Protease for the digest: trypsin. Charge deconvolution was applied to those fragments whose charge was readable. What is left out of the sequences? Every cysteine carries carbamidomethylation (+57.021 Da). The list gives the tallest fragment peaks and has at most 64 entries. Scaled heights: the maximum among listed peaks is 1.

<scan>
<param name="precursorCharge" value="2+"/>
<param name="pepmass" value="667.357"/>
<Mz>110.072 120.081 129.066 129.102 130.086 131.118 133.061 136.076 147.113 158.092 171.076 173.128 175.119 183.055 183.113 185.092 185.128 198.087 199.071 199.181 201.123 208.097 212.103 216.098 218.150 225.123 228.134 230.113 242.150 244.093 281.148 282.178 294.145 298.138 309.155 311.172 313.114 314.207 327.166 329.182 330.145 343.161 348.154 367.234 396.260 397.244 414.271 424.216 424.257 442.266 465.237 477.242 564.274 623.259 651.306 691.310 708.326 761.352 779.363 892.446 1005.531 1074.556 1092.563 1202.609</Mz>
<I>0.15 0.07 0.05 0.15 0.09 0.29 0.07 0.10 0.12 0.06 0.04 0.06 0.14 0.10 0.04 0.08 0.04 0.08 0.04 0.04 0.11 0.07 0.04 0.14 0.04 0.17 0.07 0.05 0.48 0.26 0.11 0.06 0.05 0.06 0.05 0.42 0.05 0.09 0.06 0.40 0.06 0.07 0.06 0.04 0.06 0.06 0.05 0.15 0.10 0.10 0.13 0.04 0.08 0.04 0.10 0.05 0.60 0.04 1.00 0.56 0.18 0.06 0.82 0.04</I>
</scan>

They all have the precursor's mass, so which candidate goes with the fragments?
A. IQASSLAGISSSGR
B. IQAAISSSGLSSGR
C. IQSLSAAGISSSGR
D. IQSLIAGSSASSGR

D, namely IQSLIAGSSASSGR.

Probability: 99%
Peak assignments: 129.066 -> int(AG), 158.092 -> y1-NH3, 173.128 -> int(SL-CO), 175.119 -> y1, 183.113 -> int(SL-H2O), 185.128 -> int(IA), 198.087 -> int(QS-H2O), 201.123 -> int(SL), 216.098 -> int(QS), 225.123 -> b2-NH3, 242.150 -> b2, 311.172 -> b3-H2O, 314.207 -> int(SLI), 329.182 -> b3, 414.271 -> a4, 424.257 -> b4-H2O, 442.266 -> b4, 477.242 -> y5, 564.274 -> y6, 651.306 -> y7, 708.326 -> y8, 761.352 -> y9-H2O, 779.363 -> y9, 892.446 -> y10, 1005.531 -> y11, 1074.556 -> y12-H2O, 1092.563 -> y12, 1202.609 -> y13-H2O